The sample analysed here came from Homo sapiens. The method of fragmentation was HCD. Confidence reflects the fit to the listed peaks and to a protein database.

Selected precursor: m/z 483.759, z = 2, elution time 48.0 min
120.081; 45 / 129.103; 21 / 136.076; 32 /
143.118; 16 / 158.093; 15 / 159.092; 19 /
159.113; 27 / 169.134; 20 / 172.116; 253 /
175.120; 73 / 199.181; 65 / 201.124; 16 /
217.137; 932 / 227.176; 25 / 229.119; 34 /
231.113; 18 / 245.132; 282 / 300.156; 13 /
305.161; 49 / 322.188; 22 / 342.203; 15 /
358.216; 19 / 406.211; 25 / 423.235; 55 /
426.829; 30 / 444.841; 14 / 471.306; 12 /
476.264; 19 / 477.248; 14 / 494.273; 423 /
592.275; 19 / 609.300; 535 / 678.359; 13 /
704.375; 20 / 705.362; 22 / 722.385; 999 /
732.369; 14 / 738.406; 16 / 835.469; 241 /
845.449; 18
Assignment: MLLDATFR
How sure: confident
Mods: none
Calculated mass: 965.5004 Da
Intensity explained: 88%
Cleavages seen: 7 of 7
Organism: Homo sapiens
Ions assigned:
722.385	y6
217.137	a2
609.300	y5
494.273	y4
245.132	b2
835.469	y7
175.120	y1
199.181	LL-CO internal
423.235	y3
305.161	y2-NH3
120.081	F immonium
229.119	LD internal
406.211	y3-NH3
227.176	LL internal
322.188	y2
705.362	y6-NH3
704.375	y6-H2O
592.275	y5-NH3
476.264	y4-H2O
358.216	b3
201.124	LD-CO internal
342.203	LLD internal
158.093	y1-NH3
477.248	y4-NH3
300.156	LDA internal